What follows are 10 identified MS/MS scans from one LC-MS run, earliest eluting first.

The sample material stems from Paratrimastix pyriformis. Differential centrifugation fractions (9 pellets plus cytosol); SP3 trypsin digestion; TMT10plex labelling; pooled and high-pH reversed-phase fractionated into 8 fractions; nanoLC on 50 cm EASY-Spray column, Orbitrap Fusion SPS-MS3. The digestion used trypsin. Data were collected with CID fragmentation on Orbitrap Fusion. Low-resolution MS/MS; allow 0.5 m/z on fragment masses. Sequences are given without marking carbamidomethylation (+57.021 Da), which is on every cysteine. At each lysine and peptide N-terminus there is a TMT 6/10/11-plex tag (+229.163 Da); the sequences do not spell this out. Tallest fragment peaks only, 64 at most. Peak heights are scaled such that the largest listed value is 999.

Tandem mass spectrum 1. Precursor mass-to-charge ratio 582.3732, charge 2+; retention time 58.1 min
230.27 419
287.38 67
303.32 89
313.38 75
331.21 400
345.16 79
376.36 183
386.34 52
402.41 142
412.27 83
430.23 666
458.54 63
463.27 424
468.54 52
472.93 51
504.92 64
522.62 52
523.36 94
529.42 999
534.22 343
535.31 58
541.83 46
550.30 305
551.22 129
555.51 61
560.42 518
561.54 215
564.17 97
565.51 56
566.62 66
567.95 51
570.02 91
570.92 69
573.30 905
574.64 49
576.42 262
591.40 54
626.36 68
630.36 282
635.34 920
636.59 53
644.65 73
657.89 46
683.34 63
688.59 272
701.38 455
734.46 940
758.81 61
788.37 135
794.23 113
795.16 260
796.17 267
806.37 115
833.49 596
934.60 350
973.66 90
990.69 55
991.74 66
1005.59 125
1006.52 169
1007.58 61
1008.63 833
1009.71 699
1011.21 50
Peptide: TVVTASK, probability 0.99
Mass error: -0.7 ppm; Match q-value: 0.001; Residues the ladder does not order: none
Ion assignments:
376.36 → y1
463.27 → y2
534.22 → y3
635.34 → y4
734.46 → y5
833.49 → y6
331.21 → b1
430.23 → b2
529.42 → b3
630.36 → b4
701.38 → b5
788.37 → b6
412.27 → b2-18
683.34 → b5-18
303.32 → a1
573.30 → precursor-18(2+)
535.31 → y3 iso1

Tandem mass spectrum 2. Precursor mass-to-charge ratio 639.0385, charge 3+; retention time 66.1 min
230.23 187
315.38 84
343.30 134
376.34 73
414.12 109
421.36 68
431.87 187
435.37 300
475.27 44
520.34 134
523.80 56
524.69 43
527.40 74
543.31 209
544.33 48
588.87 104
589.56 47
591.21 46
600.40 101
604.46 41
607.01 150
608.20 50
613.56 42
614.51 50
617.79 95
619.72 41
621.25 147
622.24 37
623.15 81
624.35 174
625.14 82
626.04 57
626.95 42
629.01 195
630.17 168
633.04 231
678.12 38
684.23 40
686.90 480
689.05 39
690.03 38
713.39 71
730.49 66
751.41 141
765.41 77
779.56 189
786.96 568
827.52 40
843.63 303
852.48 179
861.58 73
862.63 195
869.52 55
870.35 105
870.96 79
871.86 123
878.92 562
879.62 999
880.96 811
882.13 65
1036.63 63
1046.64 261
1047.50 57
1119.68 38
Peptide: IAEGLRPSPGSTGSK, probability 0.99
Mass error: -0.2 ppm; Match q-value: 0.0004; Residues the ladder does not order: P7-S8, G10-S11, G13-S14
Ion assignments:
376.34 → y1
520.34 → y3
621.25 → y4
765.41 → y6
862.63 → y7
431.87 → y7(2+)
1046.64 → y9
523.80 → y9(2+)
686.90 → y12(2+)
751.41 → y13(2+)
786.96 → y14(2+)
343.30 → b1
414.12 → b2
543.31 → b3
600.40 → b4
713.39 → b5
869.52 → b6
435.37 → b6(2+)
527.40 → b8(2+)
852.48 → b6-17
1036.63 → b8-17
315.38 → a1
633.04 → precursor-18(3+)
544.33 → b3 iso1
622.24 → y4 iso1
1047.50 → y9 iso1

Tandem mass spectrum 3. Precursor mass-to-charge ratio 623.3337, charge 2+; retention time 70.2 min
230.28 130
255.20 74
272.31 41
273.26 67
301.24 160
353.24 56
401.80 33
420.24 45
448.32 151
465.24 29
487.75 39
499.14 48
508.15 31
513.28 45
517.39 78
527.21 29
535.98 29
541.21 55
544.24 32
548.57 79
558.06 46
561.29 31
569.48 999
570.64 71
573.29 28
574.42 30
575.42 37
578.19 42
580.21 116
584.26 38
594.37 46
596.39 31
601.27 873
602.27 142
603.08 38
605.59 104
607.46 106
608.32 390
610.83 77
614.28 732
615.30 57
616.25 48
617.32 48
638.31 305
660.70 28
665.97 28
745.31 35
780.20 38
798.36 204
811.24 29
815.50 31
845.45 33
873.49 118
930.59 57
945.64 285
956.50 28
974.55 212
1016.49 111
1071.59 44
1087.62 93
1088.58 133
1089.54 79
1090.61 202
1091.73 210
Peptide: AFCPPATPR, probability 0.99
Mass error: -0.8 ppm; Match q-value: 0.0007; Residues the ladder does not order: P4-A6
Ion assignments:
272.31 → y2
638.31 → y6
798.36 → y7
945.64 → y8
301.24 → b1
448.32 → b2
608.32 → b3
873.49 → b6
974.55 → b7
1071.59 → b8
255.20 → y2-17
956.50 → b7-18
273.26 → a1
420.24 → a2
580.21 → a3
845.45 → a6
614.28 → precursor-18(2+)

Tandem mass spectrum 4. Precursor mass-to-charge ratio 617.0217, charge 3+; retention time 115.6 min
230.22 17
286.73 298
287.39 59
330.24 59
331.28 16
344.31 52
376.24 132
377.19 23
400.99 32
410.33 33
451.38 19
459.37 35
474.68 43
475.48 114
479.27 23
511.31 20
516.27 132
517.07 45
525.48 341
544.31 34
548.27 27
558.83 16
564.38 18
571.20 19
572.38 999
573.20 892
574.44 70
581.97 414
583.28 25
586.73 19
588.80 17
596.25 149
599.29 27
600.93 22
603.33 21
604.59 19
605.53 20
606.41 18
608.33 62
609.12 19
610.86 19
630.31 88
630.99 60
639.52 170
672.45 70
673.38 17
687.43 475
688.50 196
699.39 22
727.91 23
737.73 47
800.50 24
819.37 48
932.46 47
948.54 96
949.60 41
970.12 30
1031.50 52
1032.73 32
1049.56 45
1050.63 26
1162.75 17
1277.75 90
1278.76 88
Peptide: SLNQFETLDPVK, probability 0.99
Mass error: +1.8 ppm; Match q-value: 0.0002; Residues the ladder does not order: S1-N3
Ion assignments:
376.24 → y1
475.48 → y2
572.38 → y3
286.73 → y3(2+)
687.43 → y4
344.31 → y4(2+)
800.50 → y5
544.31 → b3
672.45 → b4
819.37 → b5
948.54 → b6
474.68 → b6(2+)
1049.56 → b7
525.48 → b7(2+)
1162.75 → b8
581.97 → b8(2+)
1277.75 → b9
639.52 → b9(2+)
630.31 → b9-18(2+)
377.19 → y1 iso1
673.38 → b4 iso1
688.50 → y4 iso1
949.60 → b6 iso1
1050.63 → b7 iso1
1278.76 → b9 iso1

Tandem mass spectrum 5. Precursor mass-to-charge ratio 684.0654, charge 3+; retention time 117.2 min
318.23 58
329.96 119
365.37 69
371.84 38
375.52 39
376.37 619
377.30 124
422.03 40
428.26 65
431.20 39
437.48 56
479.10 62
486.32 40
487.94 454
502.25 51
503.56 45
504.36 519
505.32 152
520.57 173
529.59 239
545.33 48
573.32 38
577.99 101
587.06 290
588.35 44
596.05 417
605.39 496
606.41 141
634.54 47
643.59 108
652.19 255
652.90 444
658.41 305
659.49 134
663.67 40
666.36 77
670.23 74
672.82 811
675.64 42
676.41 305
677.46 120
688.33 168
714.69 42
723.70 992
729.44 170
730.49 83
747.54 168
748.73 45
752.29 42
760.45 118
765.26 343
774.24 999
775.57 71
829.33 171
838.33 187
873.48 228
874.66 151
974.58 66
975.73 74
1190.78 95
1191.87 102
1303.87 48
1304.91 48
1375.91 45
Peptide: TTLQSLTTDLAATQK, probability 0.99
Mass error: +1.0 ppm; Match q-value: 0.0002; Residues the ladder does not order: T1-L3, Q4-S5
Ion assignments:
376.37 → y1
504.36 → y2
605.39 → y3
676.41 → y4
747.54 → y5
975.73 → y7
545.33 → b3
760.45 → b5
873.48 → b6
974.58 → b7
487.94 → b7(2+)
1190.78 → b9
596.05 → b9(2+)
1303.87 → b10
652.19 → b10(2+)
688.33 → b11(2+)
723.70 → b12(2+)
774.24 → b13(2+)
838.33 → b14(2+)
486.32 → y2-18
588.35 → y3-17
658.41 → y4-18
729.44 → y5-18
587.06 → b9-18(2+)
643.59 → b10-18(2+)
765.26 → b13-18(2+)
377.30 → y1 iso1
505.32 → y2 iso1
606.41 → y3 iso1
659.49 → y4-18 iso1
677.46 → y4 iso1
748.73 → y5 iso1
874.66 → b6 iso1
1304.91 → b10 iso1

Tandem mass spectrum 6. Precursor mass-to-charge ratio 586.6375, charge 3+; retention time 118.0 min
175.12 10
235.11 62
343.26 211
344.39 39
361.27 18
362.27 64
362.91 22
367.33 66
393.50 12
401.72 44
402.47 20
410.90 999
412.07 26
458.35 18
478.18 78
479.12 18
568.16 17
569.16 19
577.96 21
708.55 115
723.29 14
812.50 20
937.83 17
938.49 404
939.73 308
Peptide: LWFFDPHQDPAR, probability 0.99
Mass error: +1.0 ppm; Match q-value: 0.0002; Residues the ladder does not order: L1-D5, H7-A11
Ion assignments:
175.12 → y1
723.29 → y6
362.27 → y6(2+)
410.90 → y7(2+)
938.49 → b5
401.72 → y7-18(2+)
577.96 → b7-18(2+)
343.26 → y3 or b1
708.55 → b9(2+) or y11(2+)

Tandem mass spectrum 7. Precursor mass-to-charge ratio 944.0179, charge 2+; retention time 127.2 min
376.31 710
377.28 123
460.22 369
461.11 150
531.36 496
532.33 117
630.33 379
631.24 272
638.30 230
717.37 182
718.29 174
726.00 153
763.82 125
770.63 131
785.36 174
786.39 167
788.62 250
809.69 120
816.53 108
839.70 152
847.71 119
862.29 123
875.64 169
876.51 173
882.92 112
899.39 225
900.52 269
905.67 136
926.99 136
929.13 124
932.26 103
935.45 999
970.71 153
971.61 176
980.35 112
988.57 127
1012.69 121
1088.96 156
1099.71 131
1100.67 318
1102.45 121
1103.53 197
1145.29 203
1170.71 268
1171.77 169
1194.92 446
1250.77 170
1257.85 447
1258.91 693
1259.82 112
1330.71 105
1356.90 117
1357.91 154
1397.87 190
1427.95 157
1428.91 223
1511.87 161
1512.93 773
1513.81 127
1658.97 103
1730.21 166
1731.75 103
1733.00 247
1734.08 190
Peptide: TEAVSASLNFFDK, probability 0.99
Mass error: +1.1 ppm; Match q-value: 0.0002; Residues the ladder does not order: T1-E2, F11-D12
Ion assignments:
376.31 → y1
638.30 → y3
785.36 → y4
899.39 → y5
1012.69 → y6
1099.71 → y7
1170.71 → y8
1257.85 → y9
1356.90 → y10
1427.95 → y11
460.22 → b2
531.36 → b3
630.33 → b4
717.37 → b5
988.57 → b8
1102.45 → b9
1511.87 → b12
935.45 → precursor-18(2+)
377.28 → y1 iso1
461.11 → b2 iso1
532.33 → b3 iso1
1171.77 → y8 iso1

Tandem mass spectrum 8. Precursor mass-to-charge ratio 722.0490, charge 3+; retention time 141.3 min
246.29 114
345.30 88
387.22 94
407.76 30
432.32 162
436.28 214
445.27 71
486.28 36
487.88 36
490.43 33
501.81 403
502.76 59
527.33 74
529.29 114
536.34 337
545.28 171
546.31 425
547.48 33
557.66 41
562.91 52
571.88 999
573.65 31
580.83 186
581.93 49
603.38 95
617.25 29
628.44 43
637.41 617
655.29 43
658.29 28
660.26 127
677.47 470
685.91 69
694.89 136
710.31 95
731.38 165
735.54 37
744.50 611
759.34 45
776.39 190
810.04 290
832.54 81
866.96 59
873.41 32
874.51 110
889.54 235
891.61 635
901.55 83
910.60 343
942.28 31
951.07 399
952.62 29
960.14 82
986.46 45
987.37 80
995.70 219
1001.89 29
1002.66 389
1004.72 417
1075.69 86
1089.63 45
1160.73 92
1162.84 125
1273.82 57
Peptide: EMIQTGISAIDVMNSVAR, probability 0.99
Mass error: +1.0 ppm; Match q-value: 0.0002; Residues the ladder does not order: E1-M2
Ion assignments:
246.29 → y2
345.30 → y3
432.32 → y4
546.31 → y5
677.47 → y6
776.39 → y7
891.61 → y8
1004.72 → y9
1075.69 → y10
1162.84 → y11
490.43 → b2
603.38 → b3
731.38 → b4
832.54 → b5
889.54 → b6
1002.66 → b7
501.81 → b7(2+)
1089.63 → b8
1160.73 → b9
580.83 → b9(2+)
1273.82 → b10
637.41 → b10(2+)
694.89 → b11(2+)
744.50 → b12(2+)
810.04 → b13(2+)
866.96 → b14(2+)
910.60 → b15(2+)
960.14 → b16(2+)
995.70 → b17(2+)
660.26 → y6-17
873.41 → y8-18
874.51 → y8-17
571.88 → b9-18(2+)
628.44 → b10-18(2+)
685.91 → b11-18(2+)
735.54 → b12-18(2+)
901.55 → b15-18(2+)
951.07 → b16-18(2+)
529.29 → y5-17 or y10-18(2+)
547.48 → y5 iso1

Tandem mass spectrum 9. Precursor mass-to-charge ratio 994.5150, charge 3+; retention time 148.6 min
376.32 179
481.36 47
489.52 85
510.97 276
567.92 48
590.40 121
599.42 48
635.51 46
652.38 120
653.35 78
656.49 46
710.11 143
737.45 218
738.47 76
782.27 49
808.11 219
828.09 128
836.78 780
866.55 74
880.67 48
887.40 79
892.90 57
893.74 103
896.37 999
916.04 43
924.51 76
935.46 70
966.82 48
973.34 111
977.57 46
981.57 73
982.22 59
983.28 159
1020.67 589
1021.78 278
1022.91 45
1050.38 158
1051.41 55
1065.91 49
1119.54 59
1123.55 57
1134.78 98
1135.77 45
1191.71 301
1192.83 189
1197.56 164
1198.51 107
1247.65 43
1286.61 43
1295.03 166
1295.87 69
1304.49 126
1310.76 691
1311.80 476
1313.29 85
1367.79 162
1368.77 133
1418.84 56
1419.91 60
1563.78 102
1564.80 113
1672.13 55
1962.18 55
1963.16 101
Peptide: MMNNTNDFIGPVNLGNPGEFTIK, probability 0.99
Mass error: +1.3 ppm; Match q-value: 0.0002; Residues the ladder does not order: M1-N6, P11-V12, P17-G18
Ion assignments:
376.32 → y1
489.52 → y2
590.40 → y3
737.45 → y4
866.55 → y5
1020.67 → y7
510.97 → y7(2+)
1134.78 → y8
567.92 → y8(2+)
1191.71 → y9
1304.49 → y10
1418.84 → y11
710.11 → y11(2+)
808.11 → y13(2+)
1672.13 → y14
836.78 → y14(2+)
892.90 → y15(2+)
966.82 → y16(2+)
935.46 → b6
1050.38 → b7
1197.56 → b8
1310.76 → b9
1367.79 → b10
1563.78 → b12
782.27 → b12(2+)
896.37 → b14(2+)
924.51 → b15(2+)
1962.18 → b16
981.57 → b16(2+)
738.47 → y4 iso1
1021.78 → y7 iso1
1051.41 → b7 iso1
1135.77 → y8 iso1
1192.83 → y9 iso1
1198.51 → b8 iso1
1311.80 → b9 iso1
1368.77 → b10 iso1
1419.91 → y11 iso1
1564.80 → b12 iso1

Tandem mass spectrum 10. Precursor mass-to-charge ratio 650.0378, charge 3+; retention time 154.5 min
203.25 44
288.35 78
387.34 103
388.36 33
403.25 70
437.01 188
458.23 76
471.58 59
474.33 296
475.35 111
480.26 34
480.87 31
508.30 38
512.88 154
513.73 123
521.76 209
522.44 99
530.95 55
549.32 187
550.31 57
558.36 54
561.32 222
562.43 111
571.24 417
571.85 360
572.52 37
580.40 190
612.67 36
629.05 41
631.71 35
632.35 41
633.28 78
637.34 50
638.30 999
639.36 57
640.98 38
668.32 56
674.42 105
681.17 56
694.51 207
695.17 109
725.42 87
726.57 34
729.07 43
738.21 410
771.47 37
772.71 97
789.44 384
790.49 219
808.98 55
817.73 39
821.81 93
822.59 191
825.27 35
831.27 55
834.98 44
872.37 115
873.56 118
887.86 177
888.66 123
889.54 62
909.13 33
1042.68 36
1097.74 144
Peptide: EVPLGFSTVDLSSVLR, probability 0.99
Mass error: +1.8 ppm; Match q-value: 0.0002; Residues the ladder does not order: E1-V2, P3-L4, S7-T8
Ion assignments:
288.35 → y2
387.34 → y3
474.33 → y4
561.32 → y5
674.42 → y6
789.44 → y7
640.98 → y12(2+)
458.23 → b2
668.32 → b4
725.42 → b5
872.37 → b6
530.95 → b8(2+)
580.40 → b9(2+)
638.30 → b10(2+)
694.51 → b11(2+)
738.21 → b12(2+)
887.86 → b15(2+)
771.47 → y7-18
521.76 → b8-18(2+)
571.24 → b9-18(2+)
388.36 → y3 iso1
475.35 → y4 iso1
562.43 → y5 iso1
726.57 → b5 iso1
790.49 → y7 iso1